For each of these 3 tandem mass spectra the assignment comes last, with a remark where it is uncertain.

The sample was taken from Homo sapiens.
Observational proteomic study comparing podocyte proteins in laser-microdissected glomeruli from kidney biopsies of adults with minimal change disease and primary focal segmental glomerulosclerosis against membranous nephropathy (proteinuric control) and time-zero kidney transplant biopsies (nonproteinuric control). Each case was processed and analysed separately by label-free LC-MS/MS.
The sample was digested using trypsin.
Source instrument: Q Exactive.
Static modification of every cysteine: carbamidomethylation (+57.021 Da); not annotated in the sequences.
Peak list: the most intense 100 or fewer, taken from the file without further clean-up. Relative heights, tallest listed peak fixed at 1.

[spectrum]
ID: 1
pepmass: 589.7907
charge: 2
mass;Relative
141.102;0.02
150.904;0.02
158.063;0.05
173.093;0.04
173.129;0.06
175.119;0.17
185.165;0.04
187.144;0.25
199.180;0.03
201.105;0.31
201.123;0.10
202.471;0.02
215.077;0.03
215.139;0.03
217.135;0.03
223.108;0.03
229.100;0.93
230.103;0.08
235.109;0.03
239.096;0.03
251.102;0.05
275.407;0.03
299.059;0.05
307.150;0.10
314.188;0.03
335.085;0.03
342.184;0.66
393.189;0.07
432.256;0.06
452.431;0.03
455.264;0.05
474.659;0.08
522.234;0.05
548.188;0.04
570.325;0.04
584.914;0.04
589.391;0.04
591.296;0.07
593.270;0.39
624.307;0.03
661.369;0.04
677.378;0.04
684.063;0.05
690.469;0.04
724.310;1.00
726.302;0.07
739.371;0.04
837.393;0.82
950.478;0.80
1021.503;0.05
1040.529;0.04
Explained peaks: 158.06 b1, 175.12 y1, 201.11 a2, 229.10 b2, 230.10 b2 M+1, 314.19 a3, 342.18 b3, 393.19 y3, 455.26 b4, 522.23 y4, 593.27 y5, 724.31 y6, 837.39 y7, 950.48 y8
Sequence: (+26)-MALLMAEMSR - 0.85; else other - 0.15
Precursor mass error: +0.9 ppm
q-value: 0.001
Neutral mass: 1177.567 Da

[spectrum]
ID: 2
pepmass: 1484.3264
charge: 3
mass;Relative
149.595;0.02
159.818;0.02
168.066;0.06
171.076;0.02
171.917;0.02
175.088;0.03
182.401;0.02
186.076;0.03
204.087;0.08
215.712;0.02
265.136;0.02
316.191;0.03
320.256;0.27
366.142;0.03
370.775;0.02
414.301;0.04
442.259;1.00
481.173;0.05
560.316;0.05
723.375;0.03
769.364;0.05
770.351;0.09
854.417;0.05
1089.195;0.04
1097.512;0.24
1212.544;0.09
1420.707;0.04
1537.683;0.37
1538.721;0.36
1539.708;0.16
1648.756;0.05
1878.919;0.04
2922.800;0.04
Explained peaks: 175.09 a2, 366.14 b3, 481.17 b4, 560.32 y5, 723.38 y6, 769.36 y13++, 854.42 y7, 1097.51 y9, 1212.54 y10, 1537.68 y13, 1648.76 y14-NH3
Sequence: AMYDYSAQDEDEVSFRDGDYIVNVQPIDDGWMYGTVQR isolated at M+3 - 0.55; else other - 0.45
Neutral mass: 4449.957 Da (M+3 peak)

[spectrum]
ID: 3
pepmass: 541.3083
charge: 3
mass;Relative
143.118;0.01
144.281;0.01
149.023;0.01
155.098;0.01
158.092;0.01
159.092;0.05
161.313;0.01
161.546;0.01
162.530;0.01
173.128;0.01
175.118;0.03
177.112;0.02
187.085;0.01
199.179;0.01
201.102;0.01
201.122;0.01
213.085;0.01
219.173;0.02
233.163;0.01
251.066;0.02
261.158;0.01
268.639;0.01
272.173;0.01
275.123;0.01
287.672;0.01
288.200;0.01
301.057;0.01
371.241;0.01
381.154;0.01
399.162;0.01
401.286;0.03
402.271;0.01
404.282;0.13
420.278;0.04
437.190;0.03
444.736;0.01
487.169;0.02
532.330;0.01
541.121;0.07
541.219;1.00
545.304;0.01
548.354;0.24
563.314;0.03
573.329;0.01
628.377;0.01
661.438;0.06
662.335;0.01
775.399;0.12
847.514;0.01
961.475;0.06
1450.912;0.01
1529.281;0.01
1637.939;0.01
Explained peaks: 158.09 y1-NH3, 159.09 immonium W, 175.12 y1, 213.09 PD internal, 233.16 IF-CO internal, 261.16 IF internal, 288.20 y2, 399.16 PDW internal, 401.29 y3, 545.30 b5-H2O, 548.35 y4, 563.31 b5, 661.44 y5, 775.40 b7, 847.51 y6, 961.48 b8
Sequence: K(me)VGYTPDWIFLLR - 0.90
Precursor mass error: +0.2 ppm
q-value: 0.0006
Neutral mass: 1620.903 Da